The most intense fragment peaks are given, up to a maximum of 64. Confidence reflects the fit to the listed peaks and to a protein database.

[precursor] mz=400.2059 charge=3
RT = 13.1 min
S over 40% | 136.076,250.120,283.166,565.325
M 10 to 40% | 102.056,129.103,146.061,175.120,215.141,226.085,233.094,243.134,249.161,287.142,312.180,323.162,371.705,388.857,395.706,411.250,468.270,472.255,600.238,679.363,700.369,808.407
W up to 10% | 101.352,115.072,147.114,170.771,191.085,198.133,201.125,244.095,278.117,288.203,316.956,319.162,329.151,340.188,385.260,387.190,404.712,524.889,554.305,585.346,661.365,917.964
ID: NYLENPGVHR
Conf.: 0.99
Chemical formula: C52H79N17O16
Precursor mass error: +5.7 ppm
Explained intensity: 64%
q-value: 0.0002
From protein: Uracil permease (C3Y92_16275, A0A4P6HN84)
Residues: 258-267
Order not shown by the fragments: N1-Y2
Interpreted peaks:
m/z 102.056: imm. E
m/z 136.076: imm. Y
m/z 175.120: y1
m/z 215.141: LE-CO internal
m/z 226.085: EN-H2O internal
m/z 243.134: LE internal
m/z 244.095: EN internal
m/z 250.120: a2
m/z 278.117: b2
m/z 283.166: y5^2
m/z 312.180: y2
m/z 340.188: y6^2
m/z 395.706: y7-H2O^2
m/z 404.712: y7^2
m/z 411.250: y3
m/z 468.270: y4
m/z 565.325: y5
m/z 679.363: y6
m/z 808.407: y7

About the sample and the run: Conditions of this sample: material: cells; genotype: wild type; treatment: electron donor: ethanol; dose: 20 mM; medium: sulfate basal medium with cobalt and vitamin B12; time: mid-exponential phase. Proteins were subjected to digestion with trypsin. Fragmentation by HCD; spectra measured on Orbitrap Exploris 480.